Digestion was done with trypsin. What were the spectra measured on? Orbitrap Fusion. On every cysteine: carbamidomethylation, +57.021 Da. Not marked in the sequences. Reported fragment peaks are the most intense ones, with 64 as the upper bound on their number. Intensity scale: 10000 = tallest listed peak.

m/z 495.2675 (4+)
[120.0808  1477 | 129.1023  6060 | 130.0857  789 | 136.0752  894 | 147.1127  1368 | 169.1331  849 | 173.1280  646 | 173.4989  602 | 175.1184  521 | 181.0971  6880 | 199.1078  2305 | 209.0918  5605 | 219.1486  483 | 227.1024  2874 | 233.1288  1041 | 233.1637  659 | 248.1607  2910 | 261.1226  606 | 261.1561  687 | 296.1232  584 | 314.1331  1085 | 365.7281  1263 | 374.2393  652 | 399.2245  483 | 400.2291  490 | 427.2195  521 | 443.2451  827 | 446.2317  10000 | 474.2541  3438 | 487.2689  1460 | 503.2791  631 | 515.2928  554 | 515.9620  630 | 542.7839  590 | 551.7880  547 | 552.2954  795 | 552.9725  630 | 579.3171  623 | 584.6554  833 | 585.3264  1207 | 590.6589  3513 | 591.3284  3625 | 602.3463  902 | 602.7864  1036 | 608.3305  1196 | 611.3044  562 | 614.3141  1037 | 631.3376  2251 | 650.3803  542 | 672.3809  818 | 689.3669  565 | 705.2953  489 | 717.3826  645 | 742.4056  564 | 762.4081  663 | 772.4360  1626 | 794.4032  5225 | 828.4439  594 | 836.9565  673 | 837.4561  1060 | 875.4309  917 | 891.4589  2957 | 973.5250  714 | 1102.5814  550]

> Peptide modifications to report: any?
Affirmative: cyclisation to pyroglutamate on the N-terminus.

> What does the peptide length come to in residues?
Length: 18 residues.

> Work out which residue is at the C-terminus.
Lysine (K)

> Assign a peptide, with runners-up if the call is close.
[-17.0265]-QPPESLKLEAGDKKPETK
Estimated confidence: 99%
Not ruled out: n/a

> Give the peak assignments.
| m/z | ion |
|---|---|
| 181.0971 | a(2)+ |
| 129.1023 | y(1)-H2O+ |
| 209.0918 | b(2)+ |
| 590.6589 | y(16)+++ |
| 474.2541 | y(4)+ |
| 248.1607 | y(2)+ |
| 772.4360 | y(14)++ |
| 487.2689 | y(9)++ |
| 147.1127 | y(1)+ |
| 365.7281 | y(6)++ |
| 585.3264 | y(5)-NH3+ |
| 608.3305 | y(11)++ |
| 314.1331 | internal-PES |
| 837.4561 | y(15)++ isotope |
| 602.3463 | y(5)+ |
| 443.2451 | y(16)++++ |
| 672.3809 | y(12)++ |
| 130.0857 | y(1)-NH3+ |
| 973.5250 | y(9)+ |
| 836.9565 | y(15)++ |
| 828.4439 | y(7)-NH3+ |
| 542.7839 | y(10)-H2O++ |
| 296.1232 | internal-PES-H2O |
| 515.2928 | y(14)+++ |
| 1102.5814 | y(10)+ |
| 551.7880 | y(10)++ |
| 427.2195 | internal-PESL |
Probable second peptide in the scan: VPYQELGGK, 2+, precursor 495.77. Ions: y(3)+ 261.1561, y(4)+ 374.2393, y(5)+ 503.2791, y(6)+ 631.3376, y(7)+ 794.4032, y(8)+ 891.4589